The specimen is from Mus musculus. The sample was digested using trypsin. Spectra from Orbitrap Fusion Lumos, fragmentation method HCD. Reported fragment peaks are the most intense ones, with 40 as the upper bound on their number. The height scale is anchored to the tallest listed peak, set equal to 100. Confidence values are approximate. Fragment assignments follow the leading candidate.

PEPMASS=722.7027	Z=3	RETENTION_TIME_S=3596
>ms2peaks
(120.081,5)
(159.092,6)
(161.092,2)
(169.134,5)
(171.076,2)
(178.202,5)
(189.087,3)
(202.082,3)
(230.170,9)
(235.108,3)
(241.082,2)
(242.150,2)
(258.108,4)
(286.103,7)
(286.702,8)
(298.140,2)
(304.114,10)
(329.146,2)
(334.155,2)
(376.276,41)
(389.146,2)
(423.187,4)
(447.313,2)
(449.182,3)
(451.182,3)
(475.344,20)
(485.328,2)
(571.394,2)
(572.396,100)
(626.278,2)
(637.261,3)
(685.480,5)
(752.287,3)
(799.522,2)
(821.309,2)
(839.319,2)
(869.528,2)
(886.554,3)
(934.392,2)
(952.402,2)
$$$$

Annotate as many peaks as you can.
376.276 (y1 +K(tmt)); 475.344 (y2 +V); 572.396 (y3 +P); 286.702 (y3++); 685.480 (y4 +L); 799.522 (y5 +N); 886.554 (y6 +S); 189.087 (b2 +TS); 304.114 (b3 +D); 451.182 (b4 +F); 637.261 (b5 +W); 752.287 (b6 +D); 839.319 (b7 +S); 952.402 (b8 +L); 869.528 (y6-NH3); 171.076 (b2-H2O); 286.103 (b3-H2O); 821.309 (b7-H2O); 934.392 (b8-H2O); 161.092 (a2); 423.187 (a4); 202.082 (internal-SN); 242.150 (internal-LQ); 258.108 (internal-QE); 329.146 (internal-QEA); 334.155 (internal-FW); 389.146 (internal-WDS); 449.182 (internal-DFW); 120.081 (immonium F); 159.092 (immonium W); 230.170 (whole tag)

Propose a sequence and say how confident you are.
TSDFWDSLQEASNLPVK(tmt) (secure, 99%)

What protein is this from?
Glutamyl aminopeptidase (Enpep, P16406), residues 508 to 524.